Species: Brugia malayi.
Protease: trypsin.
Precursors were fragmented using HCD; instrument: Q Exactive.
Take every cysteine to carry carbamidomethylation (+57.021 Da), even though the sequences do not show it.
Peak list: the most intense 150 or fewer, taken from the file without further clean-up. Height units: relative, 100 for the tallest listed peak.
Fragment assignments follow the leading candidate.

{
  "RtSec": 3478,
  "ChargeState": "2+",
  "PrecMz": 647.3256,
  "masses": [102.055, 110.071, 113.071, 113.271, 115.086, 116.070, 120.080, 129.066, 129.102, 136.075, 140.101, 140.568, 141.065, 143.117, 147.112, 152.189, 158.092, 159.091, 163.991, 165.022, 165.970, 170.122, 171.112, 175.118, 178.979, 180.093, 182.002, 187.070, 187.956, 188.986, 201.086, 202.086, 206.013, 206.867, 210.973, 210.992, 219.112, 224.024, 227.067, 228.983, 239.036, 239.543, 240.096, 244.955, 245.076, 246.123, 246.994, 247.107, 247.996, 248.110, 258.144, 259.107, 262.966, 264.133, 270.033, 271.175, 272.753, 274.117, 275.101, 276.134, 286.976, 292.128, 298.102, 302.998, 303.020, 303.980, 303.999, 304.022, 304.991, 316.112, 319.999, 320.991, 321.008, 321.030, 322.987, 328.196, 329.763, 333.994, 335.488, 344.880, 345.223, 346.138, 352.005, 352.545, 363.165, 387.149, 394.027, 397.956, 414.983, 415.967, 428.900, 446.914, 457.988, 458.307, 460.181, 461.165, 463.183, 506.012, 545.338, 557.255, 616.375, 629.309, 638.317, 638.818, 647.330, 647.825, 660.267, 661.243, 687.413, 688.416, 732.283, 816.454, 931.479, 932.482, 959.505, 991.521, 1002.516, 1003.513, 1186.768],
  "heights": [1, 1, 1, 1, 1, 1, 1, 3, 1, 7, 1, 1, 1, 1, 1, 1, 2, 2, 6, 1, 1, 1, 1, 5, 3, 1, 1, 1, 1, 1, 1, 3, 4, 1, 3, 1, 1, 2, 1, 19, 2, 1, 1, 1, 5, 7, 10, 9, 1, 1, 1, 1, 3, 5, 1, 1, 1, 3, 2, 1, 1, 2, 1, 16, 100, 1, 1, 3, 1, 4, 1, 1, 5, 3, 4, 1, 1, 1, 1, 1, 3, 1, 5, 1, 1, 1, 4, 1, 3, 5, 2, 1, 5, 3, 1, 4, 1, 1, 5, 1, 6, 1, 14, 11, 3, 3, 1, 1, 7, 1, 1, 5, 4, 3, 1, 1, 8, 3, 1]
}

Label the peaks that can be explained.
ion	m/z
Imm-E	102.055
Imm-Y	136.075
y1-NH3	158.092
y1	175.118
int. SIG	258.144
a2	264.133
y2-NH3	271.175
b2-H2O	274.117
b2-NH3	275.101
b2	292.128
int. ADE-H2O	298.102
int. ADE	316.112
y3-NH3	328.196
y3	345.223
b3-NH3	346.138
b3	363.165
int. ADEA	387.149
y4	458.307
b4-H2O	460.181
b4-NH3	461.165
y5	545.338
y6	616.375
precursor-H2O^2	638.317
precursor-H2O^2+i	638.818
b6-NH3	661.243
y7	687.413
y7+i	688.416
b7-NH3	732.283
y8	816.454
y9	931.479
y9+i	932.482
y10	1002.516
y10+i	1003.513

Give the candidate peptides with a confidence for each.
QYADEAASIGLR
Match confidence: 99%

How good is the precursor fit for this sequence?
The expected m/z is 647.3253, making the error +0.4 ppm.

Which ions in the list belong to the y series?
y1, y3, y4, y5, y6, y7, y8, y9 and y10.

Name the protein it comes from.
Reticulon-like protein (Bm6202, A0A4E9FWJ4), residues 373 to 384 (other genes whose proteins hold it: 2).